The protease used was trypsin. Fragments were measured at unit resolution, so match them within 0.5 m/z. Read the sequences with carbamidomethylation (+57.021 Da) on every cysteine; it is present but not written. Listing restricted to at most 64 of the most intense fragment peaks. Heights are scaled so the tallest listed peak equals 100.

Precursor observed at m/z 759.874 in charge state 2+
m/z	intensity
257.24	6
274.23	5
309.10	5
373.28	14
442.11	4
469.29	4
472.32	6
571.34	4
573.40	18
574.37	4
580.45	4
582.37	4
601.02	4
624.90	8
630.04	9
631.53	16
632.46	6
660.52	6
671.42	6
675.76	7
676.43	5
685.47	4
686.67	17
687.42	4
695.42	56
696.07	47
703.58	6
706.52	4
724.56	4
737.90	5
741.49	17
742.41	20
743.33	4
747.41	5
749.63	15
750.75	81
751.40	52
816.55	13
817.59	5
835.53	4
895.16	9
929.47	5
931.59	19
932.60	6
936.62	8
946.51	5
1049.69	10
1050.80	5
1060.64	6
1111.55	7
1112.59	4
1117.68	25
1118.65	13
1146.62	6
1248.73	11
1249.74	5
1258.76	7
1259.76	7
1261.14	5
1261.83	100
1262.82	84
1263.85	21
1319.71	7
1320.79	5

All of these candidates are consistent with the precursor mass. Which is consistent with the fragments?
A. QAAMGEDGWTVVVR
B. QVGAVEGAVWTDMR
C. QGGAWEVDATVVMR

Option A, QAAMGEDGWTVVVR. In terms of matched b and y ions, the counts are 16 for A, 2 for B and 2 for C.

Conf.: near certain, 99%
Ions assigned: y2-NH3 = 257.24, y2 = 274.23, y3 = 373.28, y4 = 472.32, b6-NH3 = 571.34, y5 = 573.40, y5 iso1 = 574.37, y11^2+ = 624.90, y12^2+ = 660.52, b7-H2O = 685.47, y13^2+ = 696.07, y6-H2O = 741.49, b8-H2O or y6-NH3 = 742.41, prec-H2O^2+ = 750.75, y7 = 816.55, y7 iso1 = 817.59, b9-NH3 = 929.47, y8 = 931.59, y8 iso1 = 932.60, b9 = 946.51, y9 = 1060.64, y10 = 1117.68, y10 iso1 = 1118.65, b11 = 1146.62, y11 = 1248.73, y11 iso1 = 1249.74, y12 = 1319.71, y12 iso1 = 1320.79